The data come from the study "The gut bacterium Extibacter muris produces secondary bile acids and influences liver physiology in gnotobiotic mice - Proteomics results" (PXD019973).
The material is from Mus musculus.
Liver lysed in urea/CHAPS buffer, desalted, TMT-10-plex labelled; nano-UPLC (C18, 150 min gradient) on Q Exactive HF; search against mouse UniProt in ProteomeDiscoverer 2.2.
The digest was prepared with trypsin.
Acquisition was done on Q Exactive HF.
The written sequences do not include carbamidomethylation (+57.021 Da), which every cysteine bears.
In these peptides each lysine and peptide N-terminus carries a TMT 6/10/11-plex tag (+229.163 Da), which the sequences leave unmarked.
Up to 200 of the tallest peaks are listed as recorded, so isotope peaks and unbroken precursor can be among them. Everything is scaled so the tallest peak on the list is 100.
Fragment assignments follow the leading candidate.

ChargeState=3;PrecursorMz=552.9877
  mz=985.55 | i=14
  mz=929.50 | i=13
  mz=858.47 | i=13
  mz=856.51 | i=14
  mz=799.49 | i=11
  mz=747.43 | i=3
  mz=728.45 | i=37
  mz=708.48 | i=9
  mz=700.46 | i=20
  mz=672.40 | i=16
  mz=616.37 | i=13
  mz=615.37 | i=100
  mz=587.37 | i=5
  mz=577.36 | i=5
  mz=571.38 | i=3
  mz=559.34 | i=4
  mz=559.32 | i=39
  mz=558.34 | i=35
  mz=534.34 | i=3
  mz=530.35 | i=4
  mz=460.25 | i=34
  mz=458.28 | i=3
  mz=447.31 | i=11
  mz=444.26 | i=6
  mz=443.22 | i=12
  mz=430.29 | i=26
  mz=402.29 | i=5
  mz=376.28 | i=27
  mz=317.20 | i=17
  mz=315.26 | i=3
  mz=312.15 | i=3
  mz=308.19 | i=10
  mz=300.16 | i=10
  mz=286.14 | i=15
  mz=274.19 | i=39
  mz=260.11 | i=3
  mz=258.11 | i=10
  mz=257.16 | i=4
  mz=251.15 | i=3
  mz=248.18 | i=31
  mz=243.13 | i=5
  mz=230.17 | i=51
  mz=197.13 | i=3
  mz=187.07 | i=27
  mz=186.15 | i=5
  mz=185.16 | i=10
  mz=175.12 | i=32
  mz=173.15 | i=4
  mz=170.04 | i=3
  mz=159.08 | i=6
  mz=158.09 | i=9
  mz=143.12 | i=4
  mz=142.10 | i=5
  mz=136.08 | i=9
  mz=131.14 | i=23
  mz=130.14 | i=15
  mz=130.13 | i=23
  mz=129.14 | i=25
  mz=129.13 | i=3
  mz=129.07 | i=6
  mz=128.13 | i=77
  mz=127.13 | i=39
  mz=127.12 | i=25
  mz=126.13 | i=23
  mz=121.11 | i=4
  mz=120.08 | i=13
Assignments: {"126.13": "reporter", "127.12": "reporter", "127.13": "reporter", "128.13": "reporter", "129.07": "internal AG", "129.13": "reporter", "129.14": "reporter", "130.13": "reporter", "130.14": "reporter", "131.14": "reporter", "158.09": "y1-NH3", "159.08": "internal GE-CO", "175.12": "y1", "187.07": "internal GE", "230.17": "whole tag", "243.13": "internal EI", "257.16": "y2-NH3", "258.11": "internal AGE", "274.19": "y2", "286.14": "internal VGE", "300.16": "internal GEI", "317.20": "b1", "402.29": "a2", "430.29": "b2", "443.22": "y4-NH3", "460.25": "y4", "530.35": "a3", "558.34": "b3", "559.32": "y5", "559.34": "b3 M+1", "587.37": "a4", "615.37": "b4", "616.37": "b4 M+1", "672.40": "y6", "700.46": "a5", "728.45": "b5", "799.49": "b6", "856.51": "b7", "858.47": "y8", "929.50": "y9", "985.55": "b8"}
Top candidate: SLQGLAGEIVGEVR (firm, 99%)
Monoisotopic mass: 1655.9409 Da | Precursor mass error: +0.2 ppm | Backbone bonds with an ion: 12 of 13 | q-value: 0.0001 | Source protein: Regulator of microtubule dynamics protein 3 (Rmdn3, Q3UJU9) | Residues: 114-127 | Taxon: Mus musculus | Measured neutral mass: 1655.941 Da | Residues the ladder does not order: G11-E12